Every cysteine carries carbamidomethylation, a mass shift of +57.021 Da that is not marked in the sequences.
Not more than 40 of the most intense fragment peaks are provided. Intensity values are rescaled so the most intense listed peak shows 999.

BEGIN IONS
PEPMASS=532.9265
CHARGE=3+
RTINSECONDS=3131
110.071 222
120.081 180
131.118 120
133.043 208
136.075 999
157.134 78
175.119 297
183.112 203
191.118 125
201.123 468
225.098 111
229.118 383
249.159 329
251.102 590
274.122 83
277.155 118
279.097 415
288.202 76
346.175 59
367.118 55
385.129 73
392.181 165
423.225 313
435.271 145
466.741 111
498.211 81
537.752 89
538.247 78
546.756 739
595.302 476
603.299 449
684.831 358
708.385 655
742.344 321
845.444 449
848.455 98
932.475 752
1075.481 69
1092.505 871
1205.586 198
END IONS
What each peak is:
| m/z | ion |
|---|---|
| 175.119 | y1 +R |
| 288.202 | y2 +L |
| 435.271 | y3 +F |
| 595.302 | y4 +C |
| 708.385 | y5 +L |
| 845.444 | y6 +H |
| 423.225 | y6++ |
| 932.475 | y7 +S |
| 466.741 | y7++ |
| 1092.505 | y8 +C |
| 546.756 | y8++ |
| 1205.586 | y9 +L |
| 603.299 | y9++ |
| 684.831 | y10++ +Y |
| 742.344 | y11++ +D |
| 229.118 | b2 +ID |
| 392.181 | b3 +Y |
| 1075.481 | y8-NH3 |
| 537.752 | y8-H2O++ |
| 538.247 | y8-NH3++ |
| 201.123 | a2 |
| 225.098 | internal SH |
| 249.159 | internal YL-CO |
| 251.102 | internal DY-CO |
| 274.122 | internal LC |
| 277.155 | internal YL |
| 279.097 | internal DY |
| 367.118 | internal CSH-H2O |
| 385.129 | internal CSH |
| 498.211 | internal LCSH |
| 110.071 | immonium H |
| 120.081 | immonium F |
| 133.043 | immonium C(cam) |
| 136.075 | immonium Y |
First choice: IDYLCSHLCFLR (99%)
PTMs: only the fixed ones
Elemental formula: C71H109N19O19S2
Intensity explained: 94%
Observed mass: 1595.758 Da
Order taken from the database: none

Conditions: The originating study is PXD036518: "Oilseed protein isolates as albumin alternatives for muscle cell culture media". The sample: organism: Brassica napus; material: rapeseed protein isolate; extract: alkaline extraction, acid precipitation, soluble at pH 7.2, ultrafiltration 3 kDa. The sample was digested using trypsin. For these measurements the instrument was Orbitrap Exploris 480 and fragmentation was done by HCD.